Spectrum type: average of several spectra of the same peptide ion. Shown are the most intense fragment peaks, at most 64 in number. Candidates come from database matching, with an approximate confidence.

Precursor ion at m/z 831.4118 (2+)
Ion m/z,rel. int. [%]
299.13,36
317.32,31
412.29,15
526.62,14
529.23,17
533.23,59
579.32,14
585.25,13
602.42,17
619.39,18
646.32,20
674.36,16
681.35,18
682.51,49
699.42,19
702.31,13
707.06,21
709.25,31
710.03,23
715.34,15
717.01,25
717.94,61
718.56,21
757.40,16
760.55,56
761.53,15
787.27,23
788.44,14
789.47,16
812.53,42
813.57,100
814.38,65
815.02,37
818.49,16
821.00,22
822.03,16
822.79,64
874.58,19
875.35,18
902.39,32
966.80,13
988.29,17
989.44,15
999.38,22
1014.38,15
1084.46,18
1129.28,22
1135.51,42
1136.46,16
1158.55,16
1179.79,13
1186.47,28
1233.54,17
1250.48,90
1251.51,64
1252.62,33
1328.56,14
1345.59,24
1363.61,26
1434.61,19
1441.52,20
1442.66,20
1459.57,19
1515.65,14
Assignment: INAIDM(ox)NNNLTDLGK
Assignment confidence: 0.99
Formula: C68H116N20O26S; Theoretical neutral mass: 1660.8090 Da; Backbone bonds with an ion: 11 of 14
Annotation:
299.13  b3
317.32  y3
412.29  b4
533.23  y5
646.32  y6
674.36  b6
682.51  y12++
717.94  y13++
760.55  y7
761.53  y7 isotope
822.79  precursor-H2O++
874.58  y8
902.39  b8
999.38  b9-NH3
1135.51  y10
1136.46  y10 isotope
1233.54  y11-NH3
1250.48  y11
1251.51  y11 isotope
1328.56  b12-NH3
1345.59  b12
1363.61  y12
1434.61  y13
1515.65  b14

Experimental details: The specimen is from Plasmodium falciparum. Acquired with CID fragmentation. Fragment tolerance: 0.5 m/z.